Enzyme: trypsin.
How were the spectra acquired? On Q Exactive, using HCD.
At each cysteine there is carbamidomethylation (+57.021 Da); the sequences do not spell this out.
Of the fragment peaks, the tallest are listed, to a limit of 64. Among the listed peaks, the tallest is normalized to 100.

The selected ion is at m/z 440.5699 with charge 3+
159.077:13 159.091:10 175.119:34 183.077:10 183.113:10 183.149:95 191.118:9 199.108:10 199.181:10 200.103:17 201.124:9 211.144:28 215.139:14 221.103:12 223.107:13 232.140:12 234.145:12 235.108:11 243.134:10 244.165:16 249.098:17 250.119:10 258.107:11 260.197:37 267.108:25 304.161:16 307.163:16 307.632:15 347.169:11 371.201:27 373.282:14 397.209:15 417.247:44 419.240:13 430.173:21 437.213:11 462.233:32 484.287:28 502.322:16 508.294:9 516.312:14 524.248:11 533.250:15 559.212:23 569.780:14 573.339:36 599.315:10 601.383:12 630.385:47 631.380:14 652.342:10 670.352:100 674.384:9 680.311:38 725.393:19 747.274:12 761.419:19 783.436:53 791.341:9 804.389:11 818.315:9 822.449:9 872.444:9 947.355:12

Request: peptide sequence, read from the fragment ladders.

With m/z 440.5699 and charge 3+, the precursor has a neutral mass of 1318.688 Da.

y ions: C-terminus first, starting mass water plus a proton (19.018):
y1 175.119: +156.101 = R
y2 304.161: +129.042 = E
y3 417.247: +113.086 = L/I
y4 516.312: +99.065 = V
y5 573.339: +57.027 = G
y6 674.384: +101.045 = T
y7 761.419: +87.035 = S
Final y -> MH+: 558.28 = a gap (residues unknown)

Beginning at a proton (1.007), read the b ions from the N-terminus:
b ion 462.233: +461.226 = a gap (residues unknown)
b ion 804.389: +342.156 = a gap (residues unknown)

From b 462.233, y 761.419 and the neutral mass: 97.05 = P

That gives <461.226>PSTGVLER; these steps do not settle the rest. L stands for leucine or isoleucine, which have the same mass.

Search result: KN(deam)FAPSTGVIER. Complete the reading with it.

461.226: KN(deam)FA, 461.227 by calculation
Its calculated mass is 1318.688 Da, and the precursor gives 1318.688.

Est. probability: 95%
Annotation: 417.247: y3 | 573.339: y5 | 175.119: y1 | 462.233: b4 | 761.419: y7 | 304.161: y2 | 516.312: y4 | 223.107: b4-NH3^2 | 804.389: b8 | 674.384: y6